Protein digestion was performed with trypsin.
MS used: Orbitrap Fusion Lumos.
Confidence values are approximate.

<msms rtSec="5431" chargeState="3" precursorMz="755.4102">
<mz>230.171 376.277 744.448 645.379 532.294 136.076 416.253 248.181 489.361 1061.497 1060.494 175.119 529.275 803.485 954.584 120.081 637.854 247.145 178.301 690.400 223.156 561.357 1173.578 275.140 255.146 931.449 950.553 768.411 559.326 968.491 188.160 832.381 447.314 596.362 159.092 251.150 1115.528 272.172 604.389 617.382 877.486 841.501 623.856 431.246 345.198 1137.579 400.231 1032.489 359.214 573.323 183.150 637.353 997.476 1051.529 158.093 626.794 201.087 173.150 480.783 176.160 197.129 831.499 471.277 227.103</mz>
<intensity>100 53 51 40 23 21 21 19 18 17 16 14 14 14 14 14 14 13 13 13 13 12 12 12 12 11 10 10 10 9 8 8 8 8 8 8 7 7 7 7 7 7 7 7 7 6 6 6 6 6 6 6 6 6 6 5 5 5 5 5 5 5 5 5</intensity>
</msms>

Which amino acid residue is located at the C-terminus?
Residue: arginine (R).

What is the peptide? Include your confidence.
- [TMT6plex]-SNTLVPIHIEVTSDEQPR	0.99

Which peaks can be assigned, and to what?
230.17 -> intact tag | 744.45 -> b5 | 645.38 -> b4 | 532.29 -> b3 | 1061.50 -> y9 iso1 | 1060.49 -> y9 | 175.12 -> y1 | 529.28 -> y4 | 954.58 -> b7 | 1173.58 -> y10 | 255.15 -> y2-NH3 | 931.45 -> y8 | 832.38 -> y7 | 272.17 -> y2 | 617.38 -> a4 | 841.50 -> b6 | 431.25 -> b2 | 400.23 -> y3 | 158.09 -> y1-NH3

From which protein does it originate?
Sorbin and SH3 domain-containing protein 2 (Sorbs2, Q3UTJ2), residues 653 to 670.